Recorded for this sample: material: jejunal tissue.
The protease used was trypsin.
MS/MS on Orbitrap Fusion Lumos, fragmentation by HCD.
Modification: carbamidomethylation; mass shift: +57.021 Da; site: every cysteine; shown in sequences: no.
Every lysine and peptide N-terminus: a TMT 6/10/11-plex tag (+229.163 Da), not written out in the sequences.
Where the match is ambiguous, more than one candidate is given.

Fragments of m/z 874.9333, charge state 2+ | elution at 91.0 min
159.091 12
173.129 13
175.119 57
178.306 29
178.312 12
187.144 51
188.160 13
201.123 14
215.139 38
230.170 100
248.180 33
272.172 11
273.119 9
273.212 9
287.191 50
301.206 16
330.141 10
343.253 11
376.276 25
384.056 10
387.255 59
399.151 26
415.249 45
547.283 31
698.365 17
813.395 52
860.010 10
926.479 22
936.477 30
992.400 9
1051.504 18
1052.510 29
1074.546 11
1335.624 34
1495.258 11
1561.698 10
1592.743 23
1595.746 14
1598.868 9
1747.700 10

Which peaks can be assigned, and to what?
175.119 y1 +R | 547.283 y5 | 936.477 y8 +IFE | 1051.504 y9 +D | 287.191 b1 +G | 415.249 b2 +Q | 698.365 b5 +PAD | 813.395 b6 +D | 926.479 b7 +I | 273.119 y2-NH3 | 330.141 y3-NH3 | 387.255 a2 | 173.129 SI-CO internal | 201.123 SI internal | 399.151 PADD internal | 230.170 cleaved tag

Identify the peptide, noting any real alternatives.
GQPADDIFESIGDR
How sure: high, 99%

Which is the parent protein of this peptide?
Protein ERGIC-53 (Lman1, Q9D0F3), residues 324 to 337.

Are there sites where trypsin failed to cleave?
Missed sites: 0.

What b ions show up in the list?
b1, b2, b5, b6 and b7.

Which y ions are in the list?
y1, y5, y8 and y9.